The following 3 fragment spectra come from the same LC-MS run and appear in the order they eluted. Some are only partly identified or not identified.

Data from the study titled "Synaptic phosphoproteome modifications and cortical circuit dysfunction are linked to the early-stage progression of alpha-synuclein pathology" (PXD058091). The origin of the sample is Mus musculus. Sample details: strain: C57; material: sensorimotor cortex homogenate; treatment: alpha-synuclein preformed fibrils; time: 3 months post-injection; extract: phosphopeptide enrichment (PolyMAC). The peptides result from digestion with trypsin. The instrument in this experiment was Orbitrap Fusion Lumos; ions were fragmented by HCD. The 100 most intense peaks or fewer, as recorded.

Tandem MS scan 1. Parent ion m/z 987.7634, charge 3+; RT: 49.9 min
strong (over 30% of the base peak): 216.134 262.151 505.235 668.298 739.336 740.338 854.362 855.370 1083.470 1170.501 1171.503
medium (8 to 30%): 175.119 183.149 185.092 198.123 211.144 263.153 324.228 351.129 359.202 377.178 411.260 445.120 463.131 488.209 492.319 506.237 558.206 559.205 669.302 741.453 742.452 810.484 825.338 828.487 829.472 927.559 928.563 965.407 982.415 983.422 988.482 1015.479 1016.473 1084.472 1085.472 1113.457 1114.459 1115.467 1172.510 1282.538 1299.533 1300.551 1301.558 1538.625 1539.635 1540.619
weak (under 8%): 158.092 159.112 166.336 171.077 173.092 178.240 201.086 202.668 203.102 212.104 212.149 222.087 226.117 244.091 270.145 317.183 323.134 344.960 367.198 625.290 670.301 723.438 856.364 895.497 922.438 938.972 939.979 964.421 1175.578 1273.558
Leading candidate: TTSKPLISVT[+79.9663]AQS[+79.9663]STESTQDAYQDSR
Reliability: 0.35
Other candidates: TTSKPLISVTAQS[+79.9663]S[+79.9663]TESTQDAYQDSR (0.25); TTSKPLISVT[+79.9663]AQSS[+79.9663]TESTQDAYQDSR (0.20); TTSKPLISVTAQS[+79.9663]ST[+79.9663]ESTQDAYQDSR (0.05)
The fragments leave the site open.
Fragment matches, assuming the first: 158.09: y1-NH3 | 175.12: y1 | 183.15: int PL-CO | 185.09: b2-H2O | 198.12: int SK-H2O | 203.10: b2 | 211.14: int PL | 212.15: int PL isotope | 216.13: int SK | 244.09: int QD | 262.15: y2 | 263.15: y2 isotope | 317.18: int TSK | 324.23: int PLI | 377.18: y3 | 411.26: int PLIS | 488.21: y4-NH3 | 505.24: y4 | 506.24: y4 isotope | 668.30: y5 | 669.30: y5 isotope | 670.30: y5 2nd isotope | 723.44: b7-H2O | 739.34: y6 | 740.34: y6 isotope | 741.45: b7 | 742.45: b7 isotope | 828.49: b8 | 854.36: y7 | 855.37: y7 isotope | 927.56: b9 | 928.56: b9 isotope | 982.42: y8 | 983.42: y8 isotope | 1083.47: y9 | 1084.47: y9 isotope | 1085.47: y9 2nd isotope | 1170.50: y10 | 1171.50: y10 isotope | 1172.51: y10 2nd isotope | 1299.53: y11

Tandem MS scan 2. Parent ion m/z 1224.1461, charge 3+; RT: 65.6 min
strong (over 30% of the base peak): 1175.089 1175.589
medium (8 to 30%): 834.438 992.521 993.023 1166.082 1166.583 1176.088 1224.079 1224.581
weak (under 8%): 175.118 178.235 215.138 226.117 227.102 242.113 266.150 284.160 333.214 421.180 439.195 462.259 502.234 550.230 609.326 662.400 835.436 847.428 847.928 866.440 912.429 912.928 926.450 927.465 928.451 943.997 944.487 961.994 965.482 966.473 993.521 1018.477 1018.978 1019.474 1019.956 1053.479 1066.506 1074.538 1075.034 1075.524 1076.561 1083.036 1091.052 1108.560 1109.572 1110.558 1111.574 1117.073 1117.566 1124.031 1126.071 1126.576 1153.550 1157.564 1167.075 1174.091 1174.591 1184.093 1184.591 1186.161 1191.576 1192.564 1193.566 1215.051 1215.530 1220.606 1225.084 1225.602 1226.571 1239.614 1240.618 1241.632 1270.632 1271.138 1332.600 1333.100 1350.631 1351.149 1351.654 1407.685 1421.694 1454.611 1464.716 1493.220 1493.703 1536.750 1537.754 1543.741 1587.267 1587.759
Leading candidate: GPSS[+79.9663]QEDESGGLEDS[+79.9663]PDRGAC[+57.0215]STPEMPQFESVK
Reliability: 0.40
Other candidates: GPSSQEDES[+79.9663]GGLEDS[+79.9663]PDRGAC[+57.0215]STPEMPQFESVK (0.20); GPSS[+79.9663]QEDES[+79.9663]GGLEDSPDRGAC[+57.0215]STPEMPQFESVK (0.10); GPS[+79.9663]SQEDESGGLEDS[+79.9663]PDRGAC[+57.0215]STPEMPQFESVK (0.10)
The fragments leave the site open.
Fragment matches, assuming the first: 242.11: b3 | 333.21: y3 | 439.20: b5-H3PO4 | 462.26: y4 | 609.33: y5 | 834.44: y7 | 835.44: y7 isotope | 912.43: y16++ | 912.93: y16++ isotope | 965.48: y8 | 1018.48: y18++ | 1018.98: y18++ isotope | 1019.47: y18++ 2nd isotope | 1191.58: y10

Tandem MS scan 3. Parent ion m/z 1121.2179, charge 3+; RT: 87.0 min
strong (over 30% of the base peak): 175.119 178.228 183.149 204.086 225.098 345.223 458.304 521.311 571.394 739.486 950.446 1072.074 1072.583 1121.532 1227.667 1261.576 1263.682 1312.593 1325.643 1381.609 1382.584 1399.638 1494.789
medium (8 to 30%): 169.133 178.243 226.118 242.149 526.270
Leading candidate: SHPSLSTTNQQMSPIIQSVGSTSSS[+79.9663]PALLGIR
Reliability: 0.45
Other candidates: SHPSLSTTNQQMSPIIQSVGSTS[+79.9663]SSPALLGIR (0.20); SHPSLSTTNQQMSPIIQSVGSTSS[+79.9663]SPALLGIR (0.15); SHPSLSTTNQQMSPIIQSVGST[+79.9663]SSSPALLGIR (0.05)
The fragments leave the site open.
Fragment matches, assuming the first: 175.12: y1 | 225.10: b2 | 242.15: int IQ | 345.22: y3 | 458.30: y4 | 571.39: y5 | 739.49: y7 | 1227.67: y13-H3PO4 | 1312.59: b12 | 1325.64: y13 | 1381.61: b13-H2O